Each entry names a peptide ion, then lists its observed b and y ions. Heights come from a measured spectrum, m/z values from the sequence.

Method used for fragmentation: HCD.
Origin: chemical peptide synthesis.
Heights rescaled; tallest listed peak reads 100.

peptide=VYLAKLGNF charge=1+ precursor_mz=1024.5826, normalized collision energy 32
263.1390, 100.0 [b2]
376.2231, 93.0 [b3]
447.2602, 32.0 [b4]
450.2347, 3.0 [y4]
575.3552, 10.0 [b5]
578.3297, 36.0 [y5]
649.3668, 20.0 [y6]
688.4392, 58.0 [b6]
745.4607, 19.0 [b7]
762.4509, 8.0 [y7]
859.5036, 7.0 [b8]

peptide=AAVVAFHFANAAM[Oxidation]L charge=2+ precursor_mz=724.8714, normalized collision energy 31
143.0815, 18.5 [b2]
242.1499, 59.3 [b3]
279.1373, 100.0 [y2]
341.2183, 18.5 [b4]
350.1744, 14.8 [y3]
412.2554, 14.8 [b5]
514.7692, 40.7 [b10^2+]
550.2878, 40.7 [b11^2+]
559.3239, 11.1 [b6]
689.3528, 7.4 [y13^2+]
696.3828, 22.2 [b7]
843.4512, 29.6 [b8]
890.4189, 3.7 [y8]
914.4883, 25.9 [b9]
1028.5312, 40.7 [b10]
1099.5684, 55.6 [b11]
1108.5244, 11.1 [y10]
1170.6055, 48.1 [b12]
1207.5929, 7.4 [y11]

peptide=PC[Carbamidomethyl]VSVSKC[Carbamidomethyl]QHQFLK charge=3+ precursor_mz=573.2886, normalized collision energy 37
147.1128, 75.8 [y1]
258.0907, 100.0 [b2]
260.1969, 27.3 [y2]
357.1591, 24.2 [b3]
407.2653, 12.1 [y3]
535.3239, 12.1 [y4]
588.3032, 15.1 [y9^2+]
592.2710, 6.1 [b10^2+]
672.3828, 21.2 [y5]
681.3533, 18.2 [y11^2+]
800.4413, 6.1 [y6]
960.4720, 24.2 [y7]
1088.5670, 9.1 [y8]
1175.5990, 18.2 [y9]

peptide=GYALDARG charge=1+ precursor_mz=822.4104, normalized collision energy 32
221.0921, 8.0 [b2]
232.1404, 3.0 [y2]
292.1292, 24.0 [b3]
303.1775, 100.0 [y3]
405.2133, 2.0 [b4]
418.2045, 5.0 [y4]
520.2402, 3.0 [b5]
591.2773, 2.0 [b6]
747.3784, 7.0 [b7]
765.3890, 7.0 [y7]

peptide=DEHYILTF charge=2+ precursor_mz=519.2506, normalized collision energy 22
166.0863, 100.0 [y1]
267.1339, 66.0 [y2]
380.2180, 5.0 [y3]
382.1357, 5.0 [b3]
386.1872, 3.0 [b6^2+]
436.7111, 21.0 [b7^2+]
545.1990, 15.0 [b4]
658.2831, 42.0 [b5]
771.3672, 85.0 [b6]
872.4149, 66.0 [b7]

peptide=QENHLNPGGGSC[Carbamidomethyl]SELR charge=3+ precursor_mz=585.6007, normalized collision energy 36
175.1190, 21.0 [y1]
258.1085, 2.0 [b2]
288.2030, 41.0 [y2]
332.6578, 8.0 [y5^2+]
368.6723, 8.0 [b6^2+]
372.1514, 1.0 [b3]
376.1738, 2.0 [y6^2+]
417.2456, 10.0 [y3]
504.2776, 43.0 [y4]
509.2103, 13.0 [b4]
510.2324, 42.0 [y10^2+]
622.2944, 16.0 [b5]
664.3083, 47.0 [y5]
692.3253, 4.0 [y13^2+]
736.3373, 29.0 [b6]
751.3403, 26.0 [y6]
808.3618, 31.0 [y7]
865.3832, 98.0 [y8]
922.4047, 100.0 [y9]
1019.4575, 48.0 [y10]
1133.5004, 5.0 [y11]
1246.5845, 2.0 [y12]

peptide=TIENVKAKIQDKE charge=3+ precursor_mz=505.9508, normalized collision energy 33
148.0604, 29.0 [y1]
215.1390, 20.0 [b2]
276.1554, 13.0 [y2]
343.1976, 14.0 [b6^2+]
391.1823, 8.0 [y3]
480.2797, 9.0 [y8^2+]
519.2409, 6.0 [y4]
529.8138, 9.0 [y9^2+]
586.8353, 18.0 [y10^2+]
632.3250, 8.0 [y5]
651.3566, 100.0 [y11^2+]
707.8986, 11.0 [y12^2+]
760.4199, 4.0 [y6]
831.4570, 14.0 [y7]
959.5520, 8.0 [y8]

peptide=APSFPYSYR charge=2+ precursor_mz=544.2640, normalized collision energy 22
169.0972, 20.0 [b2]
175.1190, 2.0 [y1]
256.1292, 13.0 [b3]
343.1689, 20.0 [y5^2+]
403.1976, 30.0 [b4]
416.7030, 4.0 [y6^2+]
425.2143, 2.0 [y3]
460.2191, 3.0 [y7^2+]
500.2504, 2.0 [b5]
508.7455, 85.0 [y8^2+]
588.2776, 4.0 [y4]
685.3304, 100.0 [y5]
832.3988, 16.0 [y6]
919.4308, 42.0 [y7]
1016.4836, 2.0 [y8]

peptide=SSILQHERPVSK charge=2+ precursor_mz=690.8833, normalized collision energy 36
147.1128, 11.0 [y1]
175.0713, 11.0 [b2]
234.1448, 19.0 [y2]
288.1554, 38.0 [b3]
401.2395, 14.0 [b4]
426.7379, 13.0 [y7^2+]
430.2660, 17.0 [y4]
476.2540, 5.0 [b8^2+]
524.7803, 6.0 [b9^2+]
547.3093, 18.0 [y9^2+]
574.3146, 5.0 [b10^2+]
586.3671, 30.0 [y5]
603.8513, 13.0 [y10^2+]
617.8306, 4.0 [b11^2+]
715.4097, 36.0 [y6]
795.3995, 3.0 [b7]
852.4686, 100.0 [y7]
951.5007, 11.0 [b8]
980.5272, 59.0 [y8]
1093.6113, 44.0 [y9]

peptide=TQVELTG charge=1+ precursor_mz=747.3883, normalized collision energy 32
177.0870, 7.0 [y2]
230.1135, 100.0 [b2]
290.1711, 5.0 [y3]
329.1819, 37.0 [b3]
419.2137, 1.0 [y4]
458.2245, 31.0 [b4]
518.2820, 1.0 [y5]
571.3086, 6.0 [b5]
672.3563, 2.0 [b6]

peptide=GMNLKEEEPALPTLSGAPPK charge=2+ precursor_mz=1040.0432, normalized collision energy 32
147.1128, 3.0 [y1]
189.0692, 5.0 [b2]
244.1656, 19.0 [y2]
303.1122, 41.0 [b3]
341.2183, 100.0 [y3]
412.2554, 4.0 [y4]
416.1962, 16.0 [b4]
469.2769, 6.0 [y5]
544.2912, 2.0 [b5]
556.3090, 10.0 [y6]
655.3265, 7.0 [b12^2+]
669.3930, 2.0 [y7]
673.3338, 15.0 [b6]
770.4407, 2.0 [y8]
802.3763, 12.0 [b7]
832.4487, 6.0 [y16^2+]
867.4935, 35.0 [y9]
931.4189, 20.0 [b8]
946.0122, 1.0 [y18^2+]
980.5775, 6.0 [y10]
1028.4717, 1.0 [b9]
1051.6146, 3.0 [y11]
1099.5088, 3.0 [b10]
1148.6674, 48.0 [y12]
1212.5929, 16.0 [b11]
1277.7100, 9.0 [y13]
1406.7526, 10.0 [y14]
1410.6934, 1.0 [b13]
1535.7952, 15.0 [y15]
1663.8901, 3.0 [y16]
1738.8680, 6.0 [b17]

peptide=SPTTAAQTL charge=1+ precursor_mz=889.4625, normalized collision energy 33
132.1019, 22.2 [y1]
185.0921, 52.4 [b2]
233.1496, 17.5 [y2]
286.1397, 33.3 [b3]
361.2082, 12.7 [y3]
387.1874, 36.5 [b4]
458.2245, 100.0 [b5]
529.2617, 87.3 [b6]
657.3203, 36.5 [b7]
758.3679, 11.1 [b8]

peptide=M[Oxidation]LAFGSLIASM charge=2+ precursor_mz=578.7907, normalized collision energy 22
150.0583, 37.0 [y1]
237.0903, 100.0 [y2]
308.1275, 27.0 [y3]
736.3698, 49.0 [b7]
849.4539, 61.0 [b8]
920.4910, 43.0 [b9]

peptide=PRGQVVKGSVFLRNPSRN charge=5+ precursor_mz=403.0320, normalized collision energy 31
127.5842, 3.0 [b2^2+]
133.0608, 6.0 [y1]
156.0949, 1.0 [b3^2+]
220.1242, 6.0 [b4^2+]
237.1270, 12.0 [y4^2+]
254.1611, 5.0 [b2]
269.6584, 4.0 [b5^2+]
289.1619, 5.0 [y2]
303.8470, 2.0 [b9^3+]
311.1826, 3.0 [b3]
335.1859, 3.0 [y8^3+]
376.1939, 13.0 [y3]
383.2401, 2.0 [b7^2+]
411.7509, 8.0 [b8^2+]
428.7410, 79.0 [y7^2+]
439.2412, 23.0 [b4]
455.2669, 18.0 [b9^2+]
458.9249, 3.0 [y12^3+]
473.2467, 12.0 [y4]
475.6210, 5.0 [b13^3+]
491.9477, 4.0 [y13^3+]
502.2752, 100.0 [y8^2+]
504.8011, 8.0 [b10^2+]
513.6353, 5.0 [b14^3+]
538.3096, 22.0 [b5]
551.8094, 10.0 [y9^2+]
587.2896, 7.0 [y5]
595.3254, 5.0 [y10^2+]
623.8362, 31.0 [y11^2+]
637.3780, 28.0 [b6]
687.8837, 13.0 [y12^2+]
765.4730, 4.0 [b7]